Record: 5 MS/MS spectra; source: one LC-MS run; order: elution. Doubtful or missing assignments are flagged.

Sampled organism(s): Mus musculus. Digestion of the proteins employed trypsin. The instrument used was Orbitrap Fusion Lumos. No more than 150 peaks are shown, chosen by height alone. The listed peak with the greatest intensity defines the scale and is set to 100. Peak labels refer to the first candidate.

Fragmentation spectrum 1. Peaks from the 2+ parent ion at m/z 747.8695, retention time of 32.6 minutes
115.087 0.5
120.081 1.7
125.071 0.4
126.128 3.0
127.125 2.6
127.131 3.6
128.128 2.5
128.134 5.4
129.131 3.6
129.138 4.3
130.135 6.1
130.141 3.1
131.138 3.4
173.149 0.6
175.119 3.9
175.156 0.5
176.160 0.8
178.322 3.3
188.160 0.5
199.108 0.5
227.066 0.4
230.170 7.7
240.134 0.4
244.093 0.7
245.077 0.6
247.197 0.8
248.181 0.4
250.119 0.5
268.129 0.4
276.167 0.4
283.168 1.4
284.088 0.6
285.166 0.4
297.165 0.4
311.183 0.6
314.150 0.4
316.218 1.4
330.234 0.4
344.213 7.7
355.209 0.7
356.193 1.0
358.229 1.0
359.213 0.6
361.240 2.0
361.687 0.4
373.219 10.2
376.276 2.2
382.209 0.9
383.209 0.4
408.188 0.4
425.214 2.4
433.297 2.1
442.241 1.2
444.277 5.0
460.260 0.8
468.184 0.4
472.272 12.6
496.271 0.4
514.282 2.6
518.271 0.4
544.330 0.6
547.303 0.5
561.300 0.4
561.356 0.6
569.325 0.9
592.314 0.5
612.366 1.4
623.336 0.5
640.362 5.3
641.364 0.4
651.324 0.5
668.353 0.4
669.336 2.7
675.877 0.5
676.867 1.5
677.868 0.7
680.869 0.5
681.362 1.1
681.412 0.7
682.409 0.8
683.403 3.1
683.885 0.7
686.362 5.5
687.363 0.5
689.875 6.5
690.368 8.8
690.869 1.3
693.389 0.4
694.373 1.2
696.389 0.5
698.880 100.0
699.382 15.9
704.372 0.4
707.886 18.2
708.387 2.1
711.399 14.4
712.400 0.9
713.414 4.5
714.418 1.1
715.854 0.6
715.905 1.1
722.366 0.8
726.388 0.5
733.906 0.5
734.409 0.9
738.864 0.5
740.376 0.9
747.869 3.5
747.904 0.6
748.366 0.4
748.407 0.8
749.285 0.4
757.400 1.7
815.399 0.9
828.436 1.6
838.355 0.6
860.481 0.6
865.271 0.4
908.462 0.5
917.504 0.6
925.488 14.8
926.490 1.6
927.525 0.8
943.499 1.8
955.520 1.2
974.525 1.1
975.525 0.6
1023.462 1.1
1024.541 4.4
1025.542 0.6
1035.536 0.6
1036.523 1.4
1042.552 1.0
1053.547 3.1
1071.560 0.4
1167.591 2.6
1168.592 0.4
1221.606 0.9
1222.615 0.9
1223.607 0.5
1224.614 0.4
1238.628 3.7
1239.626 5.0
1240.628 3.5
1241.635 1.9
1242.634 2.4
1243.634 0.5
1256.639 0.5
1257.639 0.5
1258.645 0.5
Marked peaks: 175.119: y1 +R | 276.167: y2 +T | 373.219: y3 +P | 1023.462: y9 | 344.213: b1 +(tmt)-N | 472.272: b2 +Q | 569.325: b3 +P | 640.362: b4 +A | 711.399: b5 +A | 955.520: b7 +PF | 355.209: y3-H2O | 356.193: y3-NH3 | 442.241: y4-H3PO4 | 686.362: y6-H3PO4 | 757.400: y7-H3PO4 | 838.355: y7-NH3 | 828.436: y8-H3PO4 | 925.488: y9-H3PO4 | 1053.547: y10-H3PO4 | 623.336: b4-NH3 | 693.389: b5-H2O | 694.373: b5-NH3 | 1024.541: b8-H3PO4 | 316.218: a1 | 444.277: a2 | 612.366: a4 | 683.403: a5 | 927.525: a7 | 698.880: parent-H3PO4++ | 738.864: parent-H2O++ | 747.869: parent++ | 199.108: int. PT | 240.134: int. PAA | 120.081: Imm-F | 230.170: intact tag | 126.128: reporter ion | 127.125: reporter ion | 127.131: reporter ion | 128.128: reporter ion | 128.134: reporter ion | 129.131: reporter ion | 129.138: reporter ion | 130.135: reporter ion | 130.141: reporter ion | 131.138: reporter ion | 641.364: b4 isotope | 687.363: y6-H3PO4 isotope | 699.382: parent-H3PO4++ isotope | 712.400: b5 isotope | 748.366: parent++ isotope | 926.490: y9-H3PO4 isotope | 1025.542: b8-H3PO4 isotope
Peptide matches: {"(tmt)-NQPAAPFS(ph)PTR": "high"}
Intensity explained: 68%
Source protein: Synaptopodin-2 (Synpo2, Q91YE8)
Termini: one end was not made by the enzyme

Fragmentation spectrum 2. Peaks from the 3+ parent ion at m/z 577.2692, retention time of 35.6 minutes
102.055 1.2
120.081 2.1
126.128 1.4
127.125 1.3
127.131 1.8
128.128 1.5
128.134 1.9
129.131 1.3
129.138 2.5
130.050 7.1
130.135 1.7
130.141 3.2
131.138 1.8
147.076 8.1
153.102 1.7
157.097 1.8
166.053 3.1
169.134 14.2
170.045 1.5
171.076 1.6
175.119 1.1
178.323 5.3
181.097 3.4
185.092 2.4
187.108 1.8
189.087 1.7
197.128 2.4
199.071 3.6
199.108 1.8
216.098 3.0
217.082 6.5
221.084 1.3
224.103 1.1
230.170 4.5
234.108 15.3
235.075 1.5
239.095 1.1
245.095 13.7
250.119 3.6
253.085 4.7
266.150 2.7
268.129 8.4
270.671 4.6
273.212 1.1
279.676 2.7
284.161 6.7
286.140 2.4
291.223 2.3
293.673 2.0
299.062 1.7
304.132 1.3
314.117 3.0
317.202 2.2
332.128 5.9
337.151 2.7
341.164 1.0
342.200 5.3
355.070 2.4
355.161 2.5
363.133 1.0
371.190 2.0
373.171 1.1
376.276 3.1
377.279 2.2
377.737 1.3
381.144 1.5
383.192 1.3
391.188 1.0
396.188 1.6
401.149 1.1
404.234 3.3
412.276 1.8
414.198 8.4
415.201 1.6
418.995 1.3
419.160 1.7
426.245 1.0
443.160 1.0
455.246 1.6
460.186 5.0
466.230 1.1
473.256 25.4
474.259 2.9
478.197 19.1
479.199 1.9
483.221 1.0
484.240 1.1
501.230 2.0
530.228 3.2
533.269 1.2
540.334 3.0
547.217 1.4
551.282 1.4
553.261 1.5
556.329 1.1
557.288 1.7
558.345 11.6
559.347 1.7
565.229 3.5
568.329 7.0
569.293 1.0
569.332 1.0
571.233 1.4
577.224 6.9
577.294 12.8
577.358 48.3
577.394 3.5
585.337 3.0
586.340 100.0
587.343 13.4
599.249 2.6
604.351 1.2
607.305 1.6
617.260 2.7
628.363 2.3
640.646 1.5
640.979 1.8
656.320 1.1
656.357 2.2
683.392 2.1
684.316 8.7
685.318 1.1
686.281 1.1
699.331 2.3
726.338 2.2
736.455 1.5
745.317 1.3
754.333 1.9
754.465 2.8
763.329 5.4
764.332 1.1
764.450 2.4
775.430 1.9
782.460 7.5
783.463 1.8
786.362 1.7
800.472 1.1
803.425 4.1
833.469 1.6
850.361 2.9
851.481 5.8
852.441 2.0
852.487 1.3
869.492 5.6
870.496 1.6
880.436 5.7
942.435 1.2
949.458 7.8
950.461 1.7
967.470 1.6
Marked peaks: 147.076: y1 +Q | 234.108: y2 +S | 381.144: y3 +M(ox) | 478.197: y4 +P | 565.229: y5 +S | 763.329: y7 +PT | 850.361: y8 +S | 317.202: b1 +(tmt)-S | 404.234: b2 +S | 571.233: b3 +S(ph) | 684.316: b4 +L | 880.436: b6 +PV | 967.470: b7 +S | 216.098: y2-H2O | 217.082: y2-NH3 | 363.133: y3-H2O | 414.198: y4-CH4SO | 460.186: y4-H2O | 501.230: y5-CH4SO | 547.217: y5-H2O | 699.331: y7-CH4SO | 745.317: y7-H2O | 786.362: y8-CH4SO | 473.256: b3-H3PO4 | 586.340: b4-H3PO4 | 683.392: b5-H3PO4 | 782.460: b6-H3PO4 | 869.492: b7-H3PO4 | 949.458: b7-H2O | 656.320: a4 | 852.441: a6 | 157.097: int. SP-CO | 169.134: int. PV-CO | 171.076: int. TS-H2O | 181.097: int. PT-H2O | 185.092: int. SP | 187.108: int. VS | 189.087: int. TS | 197.128: int. PV | 199.108: int. PT | 235.075: int. M(ox)S | 245.095: int. PM(ox) | 266.150: int. PVS-H2O | 268.129: int. SPT-H2O | 284.161: int. PVS | 286.140: int. SPT | 314.117: int. SPM(ox)-H2O | 332.128: int. SPM(ox) | 373.171: int. SPTS | 383.192: int. PTSP | 419.160: int. SPM(ox)S | 530.228: int. PTSPM(ox) | 569.293: int. PVSPTS | 617.260: int. PTSPM(ox)S | 230.170: intact tag | 126.128: reporter ion | 127.125: reporter ion | 127.131: reporter ion | 128.128: reporter ion | 128.134: reporter ion | 129.131: reporter ion | 129.138: reporter ion | 130.135: reporter ion | 130.141: reporter ion | 131.138: reporter ion | 415.201: y4-CH4SO isotope | 474.259: b3-H3PO4 isotope | 479.199: y4 isotope | 587.343: b4-H3PO4 isotope | 685.318: b4 isotope | 764.332: y7 isotope | 783.463: b6-H3PO4 isotope | 870.496: b7-H3PO4 isotope | 950.461: b7-H2O isotope
Peptide matches: {"(tmt)-SSS(ph)LPVSPTSPM(ox)SQ": "fairly high"}
Intensity explained: 63%
Source protein: Transmembrane protein 233 (Tmem233, A0A0A0MQE1)
Termini: one end was not made by the enzyme

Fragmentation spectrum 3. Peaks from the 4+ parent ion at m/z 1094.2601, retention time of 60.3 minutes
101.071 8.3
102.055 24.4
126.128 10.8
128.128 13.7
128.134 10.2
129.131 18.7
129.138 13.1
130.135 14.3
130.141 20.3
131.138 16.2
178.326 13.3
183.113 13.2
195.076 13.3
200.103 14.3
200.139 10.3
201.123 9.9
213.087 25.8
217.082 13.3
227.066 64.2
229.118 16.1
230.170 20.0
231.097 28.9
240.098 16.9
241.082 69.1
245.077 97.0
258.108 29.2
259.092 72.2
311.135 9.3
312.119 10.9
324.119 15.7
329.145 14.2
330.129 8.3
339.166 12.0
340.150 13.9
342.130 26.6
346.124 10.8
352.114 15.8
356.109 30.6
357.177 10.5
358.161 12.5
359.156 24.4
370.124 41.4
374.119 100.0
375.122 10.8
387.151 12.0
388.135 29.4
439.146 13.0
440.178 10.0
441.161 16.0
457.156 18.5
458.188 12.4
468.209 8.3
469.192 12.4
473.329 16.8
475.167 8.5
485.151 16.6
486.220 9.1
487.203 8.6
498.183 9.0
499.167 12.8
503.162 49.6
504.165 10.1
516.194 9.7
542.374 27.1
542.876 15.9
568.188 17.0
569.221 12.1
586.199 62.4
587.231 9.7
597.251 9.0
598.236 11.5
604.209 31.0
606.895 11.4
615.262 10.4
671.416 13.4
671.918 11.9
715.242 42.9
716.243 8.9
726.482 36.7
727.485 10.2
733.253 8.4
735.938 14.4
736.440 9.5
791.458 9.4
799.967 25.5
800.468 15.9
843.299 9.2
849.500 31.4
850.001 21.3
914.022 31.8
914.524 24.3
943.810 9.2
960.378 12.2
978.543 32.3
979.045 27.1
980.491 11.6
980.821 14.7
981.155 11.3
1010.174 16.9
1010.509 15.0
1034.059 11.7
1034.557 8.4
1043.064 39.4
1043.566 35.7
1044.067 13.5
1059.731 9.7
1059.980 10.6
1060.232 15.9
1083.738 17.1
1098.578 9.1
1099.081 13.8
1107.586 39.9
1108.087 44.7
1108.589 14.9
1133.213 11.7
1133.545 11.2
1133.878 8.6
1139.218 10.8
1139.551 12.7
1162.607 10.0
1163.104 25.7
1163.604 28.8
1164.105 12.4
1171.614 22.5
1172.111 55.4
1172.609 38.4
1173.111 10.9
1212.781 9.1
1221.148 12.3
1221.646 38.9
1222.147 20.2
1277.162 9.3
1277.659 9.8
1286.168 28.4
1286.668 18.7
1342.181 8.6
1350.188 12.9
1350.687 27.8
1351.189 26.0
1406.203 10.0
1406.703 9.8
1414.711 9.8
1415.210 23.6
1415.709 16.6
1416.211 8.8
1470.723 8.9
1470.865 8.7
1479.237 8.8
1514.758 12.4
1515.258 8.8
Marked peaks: 473.329: y2 +PK(tmt) | 726.482: y4 +PR | 1083.738: y5 +K(tmt) | 542.374: y5++ | 1212.781: y6 +E | 606.895: y6++ | 671.416: y7++ +E | 1470.865: y8 +E | 735.938: y8++ | 799.967: y9++ +Q | 849.500: y10++ +V | 914.022: y11++ +E | 978.543: y12++ +E | 1043.064: y13++ +E | 1107.586: y14++ +E | 1171.614: y15++ +Q | 791.458: y9-NH3++ | 1034.059: y13-H2O++ | 1098.578: y14-H2O++ | 1099.081: y14-NH3++ | 1162.607: y15-H2O++ | 1163.104: y15-NH3++ | 311.135: int. EAQ-H2O | 312.119: int. EEA-H2O | 329.145: int. EAQ | 330.129: int. EEA | 339.166: int. EQV-H2O | 340.150: int. VEE-H2O | 357.177: int. EQV | 358.161: int. VEE | 370.124: int. EEE-H2O | 387.151: int. EEQ | 388.135: int. EEE | 458.188: int. EEAQ | 486.220: int. EQVE | 487.203: int. EEEV | 516.194: int. QEEE | 101.071: Imm-Q | 102.055: Imm-E | 230.170: intact tag | 126.128: reporter ion | 128.128: reporter ion | 128.134: reporter ion | 129.131: reporter ion | 129.138: reporter ion | 130.135: reporter ion | 130.141: reporter ion | 131.138: reporter ion | 542.876: y5++ isotope | 671.918: y7++ isotope | 727.485: y4 isotope | 736.440: y8++ isotope | 800.468: y9++ isotope | 850.001: y10++ isotope | 914.524: y11++ isotope | 979.045: y12++ isotope | 1034.557: y13-H2O++ isotope | 1043.566: y13++ isotope | 1044.067: y13++ 2nd isotope | 1108.087: y14++ isotope | 1108.589: y14++ 2nd isotope | 1163.604: y15-NH3++ isotope | 1164.105: y15-NH3++ 2nd isotope | 1172.111: y15++ isotope | 1172.609: y15++ 2nd isotope | 1173.111: y15++ 3rd isotope
Peptide matches: {"(tmt)-TEQVEEQY(ph)EEEEEAQEEEEVQEEEK(tmt)PRPK(tmt)": "low", "(tmt)-T(ph)EQVEEQYEEEEEAQEEEEVQEEEK(tmt)PRPK(tmt)": "very low"}
Too few site-determining ions to place the modification firmly.
Source protein: Isoform B2e17 of Troponin T, fast skeletal muscle (Tnnt3, Q9QZ47-8)

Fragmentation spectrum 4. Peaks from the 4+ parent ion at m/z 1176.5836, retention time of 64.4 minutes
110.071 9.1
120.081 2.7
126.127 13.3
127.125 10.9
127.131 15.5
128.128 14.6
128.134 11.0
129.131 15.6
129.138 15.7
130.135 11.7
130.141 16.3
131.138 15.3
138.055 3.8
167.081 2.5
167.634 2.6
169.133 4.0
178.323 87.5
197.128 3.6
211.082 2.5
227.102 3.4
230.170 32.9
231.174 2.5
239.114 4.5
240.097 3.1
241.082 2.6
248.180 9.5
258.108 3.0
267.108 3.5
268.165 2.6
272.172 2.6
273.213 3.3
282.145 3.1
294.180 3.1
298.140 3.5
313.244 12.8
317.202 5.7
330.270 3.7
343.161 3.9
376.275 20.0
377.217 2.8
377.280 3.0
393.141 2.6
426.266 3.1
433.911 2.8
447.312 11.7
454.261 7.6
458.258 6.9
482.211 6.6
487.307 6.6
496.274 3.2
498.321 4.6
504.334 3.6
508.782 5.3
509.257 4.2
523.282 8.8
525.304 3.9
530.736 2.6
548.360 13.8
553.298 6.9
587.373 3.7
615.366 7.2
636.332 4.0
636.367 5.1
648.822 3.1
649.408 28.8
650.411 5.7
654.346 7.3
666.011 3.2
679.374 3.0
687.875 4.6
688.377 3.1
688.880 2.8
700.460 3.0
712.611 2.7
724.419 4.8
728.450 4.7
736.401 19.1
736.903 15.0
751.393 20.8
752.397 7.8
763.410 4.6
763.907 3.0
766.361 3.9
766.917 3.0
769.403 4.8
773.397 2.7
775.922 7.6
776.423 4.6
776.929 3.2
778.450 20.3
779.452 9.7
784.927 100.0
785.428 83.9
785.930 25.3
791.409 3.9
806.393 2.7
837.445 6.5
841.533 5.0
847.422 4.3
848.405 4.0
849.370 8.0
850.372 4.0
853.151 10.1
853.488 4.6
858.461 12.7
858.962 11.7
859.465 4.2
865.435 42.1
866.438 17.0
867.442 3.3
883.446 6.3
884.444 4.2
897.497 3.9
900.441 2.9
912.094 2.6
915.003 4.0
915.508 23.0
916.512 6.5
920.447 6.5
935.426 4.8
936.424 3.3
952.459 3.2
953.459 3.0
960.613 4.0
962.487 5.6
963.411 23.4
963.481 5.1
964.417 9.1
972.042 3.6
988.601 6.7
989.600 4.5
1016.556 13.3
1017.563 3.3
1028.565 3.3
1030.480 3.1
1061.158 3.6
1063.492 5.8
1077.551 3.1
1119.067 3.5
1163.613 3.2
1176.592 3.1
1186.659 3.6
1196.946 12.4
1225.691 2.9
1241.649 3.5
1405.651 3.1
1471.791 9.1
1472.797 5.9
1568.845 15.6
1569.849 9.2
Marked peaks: 376.275: y1 +K(tmt) | 447.312: y2 +A | 548.360: y3 +T | 649.408: y4 +T | 778.450: y5 +E | 915.508: y6 +H | 458.258: y6++ | 1016.556: y7 +T | 508.782: y7++ | 377.217: y8+++ +L | 1186.659: y9 +G | 687.875: y11++ +ST | 1471.791: y12 +P | 736.401: y12++ | 1568.845: y13 +P | 784.927: y13++ | 858.461: y14++ +F | 915.003: y15++ +L | 317.202: b1 +(tmt)-S | 454.261: b2 +H | 849.370: b5 +S(ph)LD | 963.411: b6 +N | 482.211: b6++ | 530.736: b7++ +P | 897.497: y6-H2O | 775.922: y13-H2O++ | 523.282: b3-H3PO4 | 636.367: b4-H3PO4 | 751.393: b5-H3PO4 | 865.435: b6-H3PO4 | 962.487: b7-H3PO4 | 426.266: a2 | 169.133: int. PV-CO | 197.128: int. PV | 227.102: int. PE | 239.114: int. TH | 240.097: int. EQ-H2O | 258.108: int. EQ | 267.108: int. HE | 282.145: int. PSP | 294.180: int. PPV | 298.140: int. PEA | 343.161: int. LDN | 487.307: int. K(tmt)E | 496.274: int. PPVTT | 553.298: int. PPVTTG | 615.366: int. K(tmt)EQ | 728.450: int. K(tmt)EQL | 110.071: Imm-H | 120.081: Imm-F | 230.170: intact tag | 126.127: reporter ion | 127.125: reporter ion | 127.131: reporter ion | 128.128: reporter ion | 128.134: reporter ion | 129.131: reporter ion | 129.138: reporter ion | 130.135: reporter ion | 130.141: reporter ion | 131.138: reporter ion | 231.174: intact tag isotope | 377.280: y1 isotope | 650.411: y4 isotope | 688.377: y11++ isotope | 688.880: y11++ 2nd isotope | 736.903: y12++ isotope | 752.397: b5-H3PO4 isotope | 776.423: y13-H2O++ isotope | 776.929: y13-H2O++ 2nd isotope | 779.452: y5 isotope | 785.428: y13++ isotope | 785.930: y13++ 2nd isotope | 850.372: b5 isotope | 858.962: y14++ isotope | 859.465: y14++ 2nd isotope | 866.438: b6-H3PO4 isotope | 867.442: b6-H3PO4 2nd isotope | 916.512: y6 isotope | 964.417: b6 isotope | 1017.563: y7 isotope | 1472.797: y12 isotope | 1569.849: y13 isotope
Peptide matches: {"(tmt)-SHS(ph)LDNPPVTTGPSPEAC(mmts)K(tmt)EQLLFPPSTGLTHETTAK(tmt) with an M+2 precursor": "medium", "(tmt)-SHS(ph)LDNPPVTTGPSPEAC(mmts)K(tmt)EQ(deam)LLFPPSTGLTHETTAK(tmt) with an M+1 precursor": "very low"}
Deamidation and a 13C precursor both add about 1 Da.
Source protein: Obscurin (Obscn, A2AAJ9)

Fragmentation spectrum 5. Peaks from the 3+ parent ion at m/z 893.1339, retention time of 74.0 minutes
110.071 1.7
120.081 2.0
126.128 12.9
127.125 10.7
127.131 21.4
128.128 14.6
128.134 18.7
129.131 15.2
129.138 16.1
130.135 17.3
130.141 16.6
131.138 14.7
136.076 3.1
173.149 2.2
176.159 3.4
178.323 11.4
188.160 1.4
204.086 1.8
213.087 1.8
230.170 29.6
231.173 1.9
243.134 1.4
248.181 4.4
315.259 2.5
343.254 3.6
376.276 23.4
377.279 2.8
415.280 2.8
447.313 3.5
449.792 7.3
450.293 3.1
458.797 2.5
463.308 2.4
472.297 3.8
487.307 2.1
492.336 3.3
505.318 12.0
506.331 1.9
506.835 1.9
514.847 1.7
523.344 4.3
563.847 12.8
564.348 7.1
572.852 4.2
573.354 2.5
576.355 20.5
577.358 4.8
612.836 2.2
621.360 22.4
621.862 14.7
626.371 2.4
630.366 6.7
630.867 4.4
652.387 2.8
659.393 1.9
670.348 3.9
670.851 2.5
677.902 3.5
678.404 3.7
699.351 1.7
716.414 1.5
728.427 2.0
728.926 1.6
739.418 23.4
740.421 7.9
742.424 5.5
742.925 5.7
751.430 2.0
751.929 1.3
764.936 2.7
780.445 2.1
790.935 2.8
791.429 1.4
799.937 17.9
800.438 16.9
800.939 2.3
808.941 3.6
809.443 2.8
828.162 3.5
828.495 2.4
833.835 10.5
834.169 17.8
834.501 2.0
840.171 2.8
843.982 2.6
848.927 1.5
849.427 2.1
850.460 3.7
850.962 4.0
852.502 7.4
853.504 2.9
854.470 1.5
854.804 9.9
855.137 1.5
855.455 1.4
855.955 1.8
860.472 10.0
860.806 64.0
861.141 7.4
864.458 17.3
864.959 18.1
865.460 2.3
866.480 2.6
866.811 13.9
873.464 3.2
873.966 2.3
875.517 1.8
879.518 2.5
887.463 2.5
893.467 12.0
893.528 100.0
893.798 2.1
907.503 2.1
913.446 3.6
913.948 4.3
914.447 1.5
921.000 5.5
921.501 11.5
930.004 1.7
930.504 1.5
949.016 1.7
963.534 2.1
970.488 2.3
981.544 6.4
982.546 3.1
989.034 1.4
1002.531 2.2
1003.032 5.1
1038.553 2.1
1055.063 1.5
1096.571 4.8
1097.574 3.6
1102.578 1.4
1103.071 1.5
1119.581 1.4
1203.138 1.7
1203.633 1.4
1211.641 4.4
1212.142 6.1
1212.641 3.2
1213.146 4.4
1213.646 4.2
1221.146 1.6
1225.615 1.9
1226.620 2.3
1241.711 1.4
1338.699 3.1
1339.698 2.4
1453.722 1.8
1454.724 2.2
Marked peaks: 376.276: y1 +K(tmt) | 343.254: b1 +(tmt)-L | 472.297: b2 +E | 415.280: b3++ +K(tmt) | 612.836: b6++ +S(ph)ID | 670.348: b7++ +D | 848.927: b10++ +LED | 913.446: b11++ +E | 487.307: y2-NH3 | 963.534: y6-NH3 | 449.792: b4-H3PO4++ | 506.331: b5-H3PO4++ | 563.847: b6-H3PO4++ | 1241.711: b7-H3PO4 | 621.360: b7-H3PO4++ | 677.902: b8-H3PO4++ | 742.424: b9-H3PO4++ | 799.937: b10-H3PO4++ | 864.458: b11-H3PO4++ | 921.000: b12-H3PO4++ | 1002.531: b13-H3PO4++ | 315.259: a1 | 1338.699: parent++ | 136.076: Imm-Y | 230.170: intact tag | 126.128: reporter ion | 127.125: reporter ion | 127.131: reporter ion | 128.128: reporter ion | 128.134: reporter ion | 129.131: reporter ion | 129.138: reporter ion | 130.135: reporter ion | 130.141: reporter ion | 131.138: reporter ion | 231.173: intact tag isotope | 377.279: y1 isotope | 450.293: b4-H3PO4++ isotope | 506.835: b5-H3PO4++ isotope | 564.348: b6-H3PO4++ isotope | 621.862: b7-H3PO4++ isotope | 670.851: b7++ isotope | 678.404: b8-H3PO4++ isotope | 742.925: b9-H3PO4++ isotope | 800.438: b10-H3PO4++ isotope | 800.939: b10-H3PO4++ 2nd isotope | 849.427: b10++ isotope | 864.959: b11-H3PO4++ isotope | 865.460: b11-H3PO4++ 2nd isotope | 913.948: b11++ isotope | 914.447: b11++ 2nd isotope | 921.501: b12-H3PO4++ isotope | 1003.032: b13-H3PO4++ isotope
Peptide matches: {"(tmt)-LEK(tmt)S(ph)IDDLEDELYAQK(tmt) with an M+1 precursor": "high"}
Intensity explained: 45%
Source protein: Tropomyosin alpha-1 chain (Tpm1, P58771)